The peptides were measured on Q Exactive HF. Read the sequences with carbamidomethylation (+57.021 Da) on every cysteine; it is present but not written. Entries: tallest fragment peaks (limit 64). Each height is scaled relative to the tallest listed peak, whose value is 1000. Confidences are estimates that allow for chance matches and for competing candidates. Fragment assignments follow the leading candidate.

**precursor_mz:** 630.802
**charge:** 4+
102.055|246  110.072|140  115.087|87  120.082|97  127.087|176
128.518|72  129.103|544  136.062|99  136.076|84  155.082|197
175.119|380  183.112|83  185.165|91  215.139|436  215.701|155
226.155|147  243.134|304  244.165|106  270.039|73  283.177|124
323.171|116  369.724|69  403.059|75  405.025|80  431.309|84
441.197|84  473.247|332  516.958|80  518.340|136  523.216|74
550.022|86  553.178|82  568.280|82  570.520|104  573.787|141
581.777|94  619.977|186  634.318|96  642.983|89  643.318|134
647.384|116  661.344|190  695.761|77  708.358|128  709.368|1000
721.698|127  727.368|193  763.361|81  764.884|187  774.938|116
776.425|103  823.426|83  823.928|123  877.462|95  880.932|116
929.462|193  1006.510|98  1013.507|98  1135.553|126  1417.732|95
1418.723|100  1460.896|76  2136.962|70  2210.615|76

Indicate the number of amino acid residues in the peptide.
Number of residues: 22.

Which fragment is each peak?
175.119 = y1; 431.309 = y3; 518.340 = y4; 647.384 = y5; 776.425 = y6; 877.462 = y7; 1006.510 = y8; 1135.553 = y9; 568.280 = y9²⁺; 1417.732 = y12; 709.368 = y12²⁺; 473.247 = y12³⁺; 823.426 = y14²⁺; 880.932 = y15²⁺; 929.462 = y16²⁺; 619.977 = y16³⁺; 243.134 = b2; 764.884 = y13-H2O²⁺; 1013.507 = y18-H3PO4²⁺; 215.139 = a2; 127.087 = internal GP-CO; 155.082 = internal GP; 283.177 = internal PGK; 441.197 = internal PDVE; 102.055 = Imm-E; 823.928 = y14²⁺ iso1; 1418.723 = y12 iso1

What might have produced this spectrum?
LEGPVS[+79.9663]PDVEPGKEETEESKKR
Match confidence: 99%

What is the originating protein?
Histone-lysine N-methyltransferase 2D (KMT2D, O14686), residues 1666 to 1687.